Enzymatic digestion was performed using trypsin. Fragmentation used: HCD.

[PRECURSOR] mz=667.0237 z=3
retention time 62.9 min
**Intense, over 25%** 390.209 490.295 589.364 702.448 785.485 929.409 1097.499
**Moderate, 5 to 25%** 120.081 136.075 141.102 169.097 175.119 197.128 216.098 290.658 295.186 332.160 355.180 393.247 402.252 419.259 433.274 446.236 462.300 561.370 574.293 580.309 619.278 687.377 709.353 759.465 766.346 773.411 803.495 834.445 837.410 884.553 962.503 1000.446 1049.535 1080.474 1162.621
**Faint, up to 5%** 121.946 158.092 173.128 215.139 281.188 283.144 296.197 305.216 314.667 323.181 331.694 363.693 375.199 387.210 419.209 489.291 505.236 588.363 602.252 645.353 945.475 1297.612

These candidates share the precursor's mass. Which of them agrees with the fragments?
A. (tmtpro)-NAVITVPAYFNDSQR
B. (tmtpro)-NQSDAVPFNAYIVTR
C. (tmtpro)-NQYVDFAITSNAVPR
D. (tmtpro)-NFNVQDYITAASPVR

A.

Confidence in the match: 99%
Peak identities: 120.081 = imm. F | 136.075 = imm. Y | 141.102 = internal PA-CO | 158.092 = y1-NH3 | 169.097 = internal PA | 175.119 = y1 | 197.128 = internal VP | 215.139 = internal IT | 216.098 = internal SQ | 305.216 = whole tag | 332.160 = internal PAY | 390.209 = y3 | 419.259 = b1 | 462.300 = a2 | 490.295 = b2 | 505.236 = y4 | 561.370 = a3 | 589.364 = b3 | 602.252 = y5-NH3 | 619.278 = y5 | 702.448 = b4 | 766.346 = y6 | 785.485 = b5-H2O | 803.495 = b5 | 884.553 = b6-H2O | 929.409 = y7 | 1000.446 = y8 | 1080.474 = y9-NH3 | 1097.499 = y9 | 1297.612 = y11